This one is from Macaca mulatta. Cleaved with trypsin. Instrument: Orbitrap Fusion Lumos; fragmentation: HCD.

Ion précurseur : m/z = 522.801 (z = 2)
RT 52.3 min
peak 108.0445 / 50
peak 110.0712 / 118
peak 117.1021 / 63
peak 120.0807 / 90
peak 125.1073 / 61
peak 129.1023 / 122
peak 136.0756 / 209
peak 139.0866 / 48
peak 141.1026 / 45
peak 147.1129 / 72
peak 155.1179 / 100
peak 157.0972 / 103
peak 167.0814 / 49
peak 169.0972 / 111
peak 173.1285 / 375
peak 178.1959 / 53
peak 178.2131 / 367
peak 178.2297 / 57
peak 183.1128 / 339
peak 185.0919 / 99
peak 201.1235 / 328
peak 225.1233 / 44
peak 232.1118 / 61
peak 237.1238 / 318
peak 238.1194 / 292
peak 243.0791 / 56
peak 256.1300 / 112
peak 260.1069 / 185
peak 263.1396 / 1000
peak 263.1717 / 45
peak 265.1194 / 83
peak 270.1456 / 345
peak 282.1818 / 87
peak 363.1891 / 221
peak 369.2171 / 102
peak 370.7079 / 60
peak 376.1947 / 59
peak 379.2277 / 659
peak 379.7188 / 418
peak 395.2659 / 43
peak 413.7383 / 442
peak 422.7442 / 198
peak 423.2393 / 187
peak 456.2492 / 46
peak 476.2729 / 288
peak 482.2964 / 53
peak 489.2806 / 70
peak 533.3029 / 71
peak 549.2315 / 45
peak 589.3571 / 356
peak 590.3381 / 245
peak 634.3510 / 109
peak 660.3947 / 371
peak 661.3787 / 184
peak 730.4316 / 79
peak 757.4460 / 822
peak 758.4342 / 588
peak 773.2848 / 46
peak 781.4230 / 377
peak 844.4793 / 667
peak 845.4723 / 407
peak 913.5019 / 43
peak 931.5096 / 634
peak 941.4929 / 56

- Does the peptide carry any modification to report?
  No modification to report.

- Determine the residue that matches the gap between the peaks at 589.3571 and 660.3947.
  Between the peaks lies a gap of 71.0376, matching alanine (A), for which the residue mass is 71.0371.

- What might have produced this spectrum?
  1) LSSPAIITDK (firm)

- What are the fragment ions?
  757.4460 → y7
844.4793 → y8
379.2277 → y7 2+
931.5096 → y9
413.7383 → y8-H2O 2+
173.1285 → a2
660.3947 → y6
589.3571 → y5
270.1456 → b3-H2O
183.1128 → b2-H2O
201.1235 → b2
238.1194 → int(SPA-H2O)
476.2729 → y4
363.1891 → y3
422.7442 → y8 2+
129.1023 → y1-H2O
256.1300 → int(SPA)
169.0972 → int(PA)
157.0972 → int(SP-CO)
369.2171 → int(SPAI)
185.0919 → int(SP)
282.1818 → int(PAI)
147.1129 → y1
167.0814 → int(SP-H2O)
456.2492 → b5
141.1026 → int(PA-CO)
913.5019 → y9-H2O
395.2659 → int(PAII)

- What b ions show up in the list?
  b2 and b5.

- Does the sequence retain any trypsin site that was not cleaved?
  No missed cleavages.

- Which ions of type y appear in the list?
  y1, y3, y4, y5, y6, y7, y8 and y9.